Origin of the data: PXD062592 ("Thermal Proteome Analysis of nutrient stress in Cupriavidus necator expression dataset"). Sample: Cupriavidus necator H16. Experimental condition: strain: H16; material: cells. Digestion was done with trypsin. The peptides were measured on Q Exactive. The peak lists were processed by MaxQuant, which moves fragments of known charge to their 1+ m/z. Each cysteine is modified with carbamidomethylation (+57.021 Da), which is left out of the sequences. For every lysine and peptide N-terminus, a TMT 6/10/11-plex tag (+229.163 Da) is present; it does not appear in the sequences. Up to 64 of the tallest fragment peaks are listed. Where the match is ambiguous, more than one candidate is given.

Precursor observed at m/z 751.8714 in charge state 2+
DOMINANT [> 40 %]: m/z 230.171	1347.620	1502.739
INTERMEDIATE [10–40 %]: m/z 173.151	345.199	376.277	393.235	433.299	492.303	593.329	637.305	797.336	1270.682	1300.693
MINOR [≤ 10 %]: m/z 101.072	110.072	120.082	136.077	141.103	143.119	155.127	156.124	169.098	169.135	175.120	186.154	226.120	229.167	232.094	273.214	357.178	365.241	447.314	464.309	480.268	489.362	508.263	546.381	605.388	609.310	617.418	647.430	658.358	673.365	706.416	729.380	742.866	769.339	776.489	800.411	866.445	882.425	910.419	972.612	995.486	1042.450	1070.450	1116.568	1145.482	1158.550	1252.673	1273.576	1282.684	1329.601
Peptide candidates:
1. DYECLCGK - high
Calculated mass: 1501.7311 Da; Intensity explained: 52%; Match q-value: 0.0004; Source protein: DNA-directed RNA polymerase subunit beta' (rpoC, Q0K607); Location: 67-74; Protein's organism: Cupriavidus necator; Order taken from the database: none
Explained peaks: 136.077 (Imm-Y); 230.171 (tag ion); 345.199 (b1); 376.277 (y1); 433.299 (y2); 480.268 (a2); 508.263 (b2); 593.329 (y3); 609.310 (a3); 637.305 (b3); 706.416 (y4); 742.866 (prec-H2O++); 769.339 (a4); 797.336 (b4); 866.445 (y5); 882.425 (a5); 910.419 (b5); 995.486 (y6); 1042.450 (a6); 1070.450 (b6); 1158.550 (y7); 1502.739 (prec)